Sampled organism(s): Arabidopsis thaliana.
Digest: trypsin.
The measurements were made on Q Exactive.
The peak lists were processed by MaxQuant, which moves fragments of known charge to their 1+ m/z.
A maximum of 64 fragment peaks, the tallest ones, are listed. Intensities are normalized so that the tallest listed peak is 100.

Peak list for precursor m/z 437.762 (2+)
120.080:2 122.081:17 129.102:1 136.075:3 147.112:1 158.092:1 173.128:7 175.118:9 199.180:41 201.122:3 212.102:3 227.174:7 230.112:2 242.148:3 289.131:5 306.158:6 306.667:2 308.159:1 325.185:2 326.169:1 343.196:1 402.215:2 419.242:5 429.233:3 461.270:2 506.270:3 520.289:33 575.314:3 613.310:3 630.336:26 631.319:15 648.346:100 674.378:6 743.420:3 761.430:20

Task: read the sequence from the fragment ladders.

From precursor m/z 437.762 and charge 2+, the neutral mass comes to 873.509 Da.

y ions: C-terminus first, starting mass water plus a proton (19.018):
y1 175.118: +156.100 = R
y2 306.158: +131.040 = M
y3 419.242: +113.084 = L/I
y4 520.289: +101.047 = T
y5 648.346: +128.057 = Q
y6 761.430: +113.084 = L/I
Remaining mass between the last y ion and MH+: 113.09 = L/I

IIQTIMR, calculated mass 873.511 Da, is the peptide that was matched. Caveat: nothing in these steps tells L from I.

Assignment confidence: secure
Peak labels: y5 = 648.346, a2 = 199.180, y4 = 520.289, y5-H2O = 630.336, y6 = 761.430, y5-NH3 = 631.319, y1 = 175.118, b2 = 227.174, y2 = 306.158, y2-NH3 = 289.131, y3 = 419.242, int QT-H2O = 212.102, y6-H2O = 743.420, int IQ = 242.148, int IQT-H2O = 325.185, int QT = 230.112, y3-NH3 = 402.215, y1-NH3 = 158.092, int IQT = 343.196